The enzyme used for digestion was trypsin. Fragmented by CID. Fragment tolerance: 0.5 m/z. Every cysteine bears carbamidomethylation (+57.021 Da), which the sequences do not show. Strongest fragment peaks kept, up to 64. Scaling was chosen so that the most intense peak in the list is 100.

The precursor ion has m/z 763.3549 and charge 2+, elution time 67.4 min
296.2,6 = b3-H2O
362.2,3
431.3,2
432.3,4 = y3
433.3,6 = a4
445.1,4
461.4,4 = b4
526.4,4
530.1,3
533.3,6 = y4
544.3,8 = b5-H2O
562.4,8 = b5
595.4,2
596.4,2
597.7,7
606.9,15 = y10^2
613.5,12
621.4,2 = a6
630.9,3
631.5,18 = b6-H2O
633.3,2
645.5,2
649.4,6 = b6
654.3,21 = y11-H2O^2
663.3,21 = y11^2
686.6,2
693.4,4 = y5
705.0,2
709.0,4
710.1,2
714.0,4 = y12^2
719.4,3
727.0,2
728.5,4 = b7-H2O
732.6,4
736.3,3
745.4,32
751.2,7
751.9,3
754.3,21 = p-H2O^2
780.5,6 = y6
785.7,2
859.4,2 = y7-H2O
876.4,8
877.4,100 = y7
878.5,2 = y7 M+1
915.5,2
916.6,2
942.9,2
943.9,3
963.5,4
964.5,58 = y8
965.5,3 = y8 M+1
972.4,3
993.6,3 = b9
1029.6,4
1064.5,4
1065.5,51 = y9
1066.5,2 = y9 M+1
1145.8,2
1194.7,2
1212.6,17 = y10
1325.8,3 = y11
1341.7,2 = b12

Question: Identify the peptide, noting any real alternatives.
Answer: {"VTLFTSPSCTSCR[+10.0083]": "near certain, 99%"}

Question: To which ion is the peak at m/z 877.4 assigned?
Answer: m/z: 877.4 | Ion: y7 | Description: the last 7 residues (PSCTSCR), charge 1+

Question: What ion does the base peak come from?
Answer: The identity of the m/z 877.4 peak is y7: the last 7 residues (PSCTSCR), charge 1+.

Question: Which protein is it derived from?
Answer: Global transcriptional regulator Spx (spx, P60378), residues 2 to 14.